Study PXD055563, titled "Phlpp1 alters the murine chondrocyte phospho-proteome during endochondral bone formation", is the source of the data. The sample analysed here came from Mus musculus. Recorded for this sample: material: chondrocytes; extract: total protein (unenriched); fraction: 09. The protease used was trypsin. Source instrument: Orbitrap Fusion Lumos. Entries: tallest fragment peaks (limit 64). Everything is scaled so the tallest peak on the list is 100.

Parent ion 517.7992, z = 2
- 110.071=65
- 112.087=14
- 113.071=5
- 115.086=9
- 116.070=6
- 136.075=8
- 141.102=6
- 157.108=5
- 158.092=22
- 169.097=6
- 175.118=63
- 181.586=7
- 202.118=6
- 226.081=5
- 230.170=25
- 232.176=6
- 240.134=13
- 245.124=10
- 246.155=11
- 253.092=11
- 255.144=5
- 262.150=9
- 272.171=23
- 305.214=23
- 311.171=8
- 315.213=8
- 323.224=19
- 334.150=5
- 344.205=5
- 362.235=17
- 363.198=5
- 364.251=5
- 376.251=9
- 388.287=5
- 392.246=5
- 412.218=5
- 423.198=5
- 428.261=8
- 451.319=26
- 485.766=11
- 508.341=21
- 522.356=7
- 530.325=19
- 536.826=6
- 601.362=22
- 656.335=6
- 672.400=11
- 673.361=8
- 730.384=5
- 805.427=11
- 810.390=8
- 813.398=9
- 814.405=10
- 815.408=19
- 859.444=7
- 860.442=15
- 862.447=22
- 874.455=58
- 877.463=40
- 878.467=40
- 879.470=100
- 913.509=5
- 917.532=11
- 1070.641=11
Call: (+304.21)-GPAAATSR
Est. probability: 99%
Modifications: a TMTpro tag on the N-terminus | Explained intensity: 24% | Bond coverage: 6 of 7 | From protein: E3 ubiquitin-protein ligase RNF123 (Rnf123, Q5XPI3) | Location: 49-56 | Precursor neutral mass: 1033.584 Da | Order not fixed by the main ion series: P2-A3
Peaks accounted for: 175.118: y1+ | 262.150: y2+ | 363.198: y3+ | 673.361: y7+ | 362.235: b1+ | 530.325: b3+ | 601.362: b4+ | 672.400: b5+ | 157.108: y1-H2O+ | 158.092: y1-NH3+ | 245.124: y2-NH3+ | 656.335: y7-NH3+ | 112.087: imm(R-NH3) | 305.214: cleaved tag